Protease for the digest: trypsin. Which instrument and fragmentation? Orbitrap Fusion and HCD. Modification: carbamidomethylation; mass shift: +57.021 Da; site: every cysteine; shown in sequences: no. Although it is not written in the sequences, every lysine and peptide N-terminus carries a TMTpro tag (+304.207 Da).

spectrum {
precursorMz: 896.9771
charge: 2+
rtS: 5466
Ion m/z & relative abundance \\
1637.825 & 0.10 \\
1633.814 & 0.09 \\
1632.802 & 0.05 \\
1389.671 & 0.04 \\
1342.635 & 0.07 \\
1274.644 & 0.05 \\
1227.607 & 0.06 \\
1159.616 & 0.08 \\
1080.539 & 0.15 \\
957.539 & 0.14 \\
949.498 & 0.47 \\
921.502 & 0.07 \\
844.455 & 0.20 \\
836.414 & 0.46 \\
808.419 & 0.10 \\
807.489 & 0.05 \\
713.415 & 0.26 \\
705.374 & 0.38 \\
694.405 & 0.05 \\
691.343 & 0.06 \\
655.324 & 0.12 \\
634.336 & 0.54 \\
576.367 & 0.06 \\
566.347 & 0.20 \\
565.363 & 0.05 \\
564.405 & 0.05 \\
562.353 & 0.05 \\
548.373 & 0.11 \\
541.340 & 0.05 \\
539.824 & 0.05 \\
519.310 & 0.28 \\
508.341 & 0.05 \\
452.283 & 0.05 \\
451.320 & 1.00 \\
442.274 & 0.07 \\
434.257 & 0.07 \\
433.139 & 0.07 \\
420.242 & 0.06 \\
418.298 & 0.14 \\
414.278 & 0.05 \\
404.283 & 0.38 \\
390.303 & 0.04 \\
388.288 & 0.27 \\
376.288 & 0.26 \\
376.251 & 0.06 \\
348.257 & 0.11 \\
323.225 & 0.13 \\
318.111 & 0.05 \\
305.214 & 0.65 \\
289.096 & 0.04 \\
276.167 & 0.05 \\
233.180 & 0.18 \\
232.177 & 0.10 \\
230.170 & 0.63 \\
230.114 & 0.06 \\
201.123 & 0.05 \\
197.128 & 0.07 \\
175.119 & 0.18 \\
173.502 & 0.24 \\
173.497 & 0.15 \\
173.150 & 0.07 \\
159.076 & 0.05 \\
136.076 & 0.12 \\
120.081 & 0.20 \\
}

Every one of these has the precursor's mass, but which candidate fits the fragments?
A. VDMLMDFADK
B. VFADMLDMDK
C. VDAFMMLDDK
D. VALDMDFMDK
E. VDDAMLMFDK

(E)
Matching b and y ions: 8 for A, 6 for B, 8 for C, 8 for D and 17 for E.

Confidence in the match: confident, 99%
Ions assigned:
120.081  imm F
305.214  tag ion
318.111  int. DAM
376.288  a1
404.283  b1
433.139  int. DDAM
451.320  y1
519.310  b2
566.347  y2
634.336  b3
705.374  b4
713.415  y3
808.419  a5
836.414  b5
844.455  y4
921.502  a6
949.498  b6
957.539  y5
1080.539  b7
1159.616  y7
1227.607  b8
1274.644  y8
1342.635  b9
1389.671  y9